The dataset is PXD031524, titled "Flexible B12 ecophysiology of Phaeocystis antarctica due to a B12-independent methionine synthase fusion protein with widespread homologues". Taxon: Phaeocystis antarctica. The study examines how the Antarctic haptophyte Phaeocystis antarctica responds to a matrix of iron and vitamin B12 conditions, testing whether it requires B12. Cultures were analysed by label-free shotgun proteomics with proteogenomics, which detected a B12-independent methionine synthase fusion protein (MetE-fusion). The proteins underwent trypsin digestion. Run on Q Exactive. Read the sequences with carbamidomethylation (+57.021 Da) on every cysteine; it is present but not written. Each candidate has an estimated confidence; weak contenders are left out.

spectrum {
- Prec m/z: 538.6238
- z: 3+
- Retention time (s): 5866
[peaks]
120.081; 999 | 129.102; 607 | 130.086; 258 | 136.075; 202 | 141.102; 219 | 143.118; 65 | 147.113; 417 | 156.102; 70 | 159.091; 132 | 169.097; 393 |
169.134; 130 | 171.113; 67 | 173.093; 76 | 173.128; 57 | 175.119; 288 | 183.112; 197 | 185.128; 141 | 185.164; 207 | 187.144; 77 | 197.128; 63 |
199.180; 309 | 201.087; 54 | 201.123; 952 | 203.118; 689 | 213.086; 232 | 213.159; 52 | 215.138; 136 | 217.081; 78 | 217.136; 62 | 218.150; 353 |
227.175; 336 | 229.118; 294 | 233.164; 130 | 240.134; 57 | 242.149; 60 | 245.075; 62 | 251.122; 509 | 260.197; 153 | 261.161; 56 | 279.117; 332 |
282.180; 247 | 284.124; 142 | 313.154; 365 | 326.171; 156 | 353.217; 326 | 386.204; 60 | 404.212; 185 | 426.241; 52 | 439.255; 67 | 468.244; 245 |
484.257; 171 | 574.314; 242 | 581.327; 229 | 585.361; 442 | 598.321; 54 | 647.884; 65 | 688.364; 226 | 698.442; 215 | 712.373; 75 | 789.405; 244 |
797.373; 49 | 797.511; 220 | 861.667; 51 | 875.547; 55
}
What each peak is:
147.113,y1 +K
218.150,y2 +A
404.212,y4 +AD
574.314,y6 +GL
688.364,y7 +N
789.405,y8 +T
229.118,b2 +ID
326.171,b3 +P
581.327,b6 +ALA
712.373,b7 +M
129.102,y1-H2O
130.086,y1-NH3
386.204,y4-H2O
201.123,a2
242.149,internal GLA
282.180,internal PAL
284.124,internal DPA
353.217,internal PALA
484.257,internal PALAM
Candidates, best first:
1. IDPALAMLTNGLADAK, 0.98
PTMs: none; Molecular formula: C70H120N18O23S; Mass error: +0.1 ppm; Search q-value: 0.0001; Precursor neutral mass: 1612.850 Da; Residues the ladder does not order: I1-D2, A4-A6, G11-L12, A13-D14